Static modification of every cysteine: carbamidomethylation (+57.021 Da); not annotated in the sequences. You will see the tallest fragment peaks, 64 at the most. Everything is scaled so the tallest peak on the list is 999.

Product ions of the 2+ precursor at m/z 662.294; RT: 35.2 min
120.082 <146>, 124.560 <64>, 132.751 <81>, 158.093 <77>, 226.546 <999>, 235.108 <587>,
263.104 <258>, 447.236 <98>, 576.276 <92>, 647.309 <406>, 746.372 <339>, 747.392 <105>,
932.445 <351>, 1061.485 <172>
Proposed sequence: DFEGEVAETNGR - near certain
Mods: none | Elemental formula: C54H82N16O23 | Bonds covered: 6 of 11 | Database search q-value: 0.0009 | Neutral mass: 1322.573 Da | Residues the ladder does not order: D1-F2, G4-E5, T9-R12
Identified fragments: a2 (235.11) | y6 (647.31) | y9 (932.45) | y7 (746.37) | b2 (263.10) | y10 (1061.49) | F immonium (120.08) | y4 (447.24) | y5 (576.28) | y1-NH3 (158.09)

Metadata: The sample: material: tomb wall material. For digestion, trypsin was used. Acquisition: HCD on Orbitrap Exploris 480.